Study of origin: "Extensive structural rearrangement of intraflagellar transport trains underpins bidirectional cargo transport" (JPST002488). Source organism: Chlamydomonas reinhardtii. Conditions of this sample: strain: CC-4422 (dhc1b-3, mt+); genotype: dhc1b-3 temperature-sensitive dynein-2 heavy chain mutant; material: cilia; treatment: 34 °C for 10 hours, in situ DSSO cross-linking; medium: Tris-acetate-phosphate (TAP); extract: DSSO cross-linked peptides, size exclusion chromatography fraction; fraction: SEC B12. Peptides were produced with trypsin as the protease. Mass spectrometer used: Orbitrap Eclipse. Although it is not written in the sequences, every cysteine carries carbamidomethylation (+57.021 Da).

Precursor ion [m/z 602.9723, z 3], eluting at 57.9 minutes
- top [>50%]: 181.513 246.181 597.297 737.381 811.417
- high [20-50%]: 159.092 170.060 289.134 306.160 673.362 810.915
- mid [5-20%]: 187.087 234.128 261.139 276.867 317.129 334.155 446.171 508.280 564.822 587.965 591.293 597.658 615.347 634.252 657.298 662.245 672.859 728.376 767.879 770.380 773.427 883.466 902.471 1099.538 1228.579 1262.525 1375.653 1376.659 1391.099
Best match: WFEDTLLEAQRGDVK
How sure: 99%
PTMs: none; Formula: C81H123N21O26; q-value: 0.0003; Protein: Uncharacterized protein (CHLRE_12g536500v5, A0A2K3D575); Position in protein: 56-70; Organism: Chlamydomonas reinhardtii; Observed mass: 1805.895 Da
Peak identities:
Imm-W: 159.092
y2: 246.181
a2: 306.160
b2: 334.155
y9++: 508.280
y10++: 564.822
parent-NH3+++: 597.297
y11++: 615.347
y12++: 672.859
y13-H2O++: 728.376
y13++: 737.381
y7: 773.427
y14++: 810.915
y14++ 13C: 811.417
y8: 902.471